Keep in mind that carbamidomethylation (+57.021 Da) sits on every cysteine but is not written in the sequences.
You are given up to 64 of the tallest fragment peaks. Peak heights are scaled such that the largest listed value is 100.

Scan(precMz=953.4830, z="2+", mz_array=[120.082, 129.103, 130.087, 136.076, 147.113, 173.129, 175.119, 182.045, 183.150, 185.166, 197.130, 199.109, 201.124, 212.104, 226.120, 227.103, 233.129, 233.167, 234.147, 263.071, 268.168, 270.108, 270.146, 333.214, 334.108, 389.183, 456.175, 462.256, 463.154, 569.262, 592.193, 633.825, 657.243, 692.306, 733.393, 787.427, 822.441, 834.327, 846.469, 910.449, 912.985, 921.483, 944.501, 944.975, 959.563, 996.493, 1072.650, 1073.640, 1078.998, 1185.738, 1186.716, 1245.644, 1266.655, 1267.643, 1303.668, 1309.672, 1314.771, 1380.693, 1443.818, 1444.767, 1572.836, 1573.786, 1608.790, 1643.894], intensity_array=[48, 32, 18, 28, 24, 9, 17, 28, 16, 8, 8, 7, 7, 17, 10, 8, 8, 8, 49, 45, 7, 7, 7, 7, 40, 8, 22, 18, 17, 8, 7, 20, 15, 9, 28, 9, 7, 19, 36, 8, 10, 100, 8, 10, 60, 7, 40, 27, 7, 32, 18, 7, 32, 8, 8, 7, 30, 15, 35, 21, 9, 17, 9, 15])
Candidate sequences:
#1 DM[Oxidation]AEEELIILRDEVSK - 99%
Modified residues: oxidation on M2
Precursor mass error: +5.9 ppm
Explained intensity: 58%
Bond coverage: 13 of 15
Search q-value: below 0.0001
Order not shown by the fragments: D1-M2, R11-D12
Peak annotations: {"y1-H2O": 129.103, "y1-NH3": 130.087, "y1": 147.113, "y2": 234.147, "b2": 263.071, "b3-CH4SO": 270.108, "y3": 333.214, "b3": 334.108, "y4": 462.256, "b4": 463.154, "b5": 592.193, "b6-CH4SO": 657.243, "y6": 733.393, "y14++": 822.441, "b7": 834.327, "y7": 846.469, "precursor-CH4SO++": 921.483, "precursor-NH3++": 944.975, "y8": 959.563, "b9-CH4SO": 996.493, "y9": 1072.650, "y10": 1185.738, "y11": 1314.771, "y12": 1443.818, "y13": 1572.836, "y14": 1643.894}

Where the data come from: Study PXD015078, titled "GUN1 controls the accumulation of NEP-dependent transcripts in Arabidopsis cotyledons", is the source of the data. The specimen is from Arabidopsis thaliana. Proteolysis was carried out with trypsin. Instrument | Q Exactive.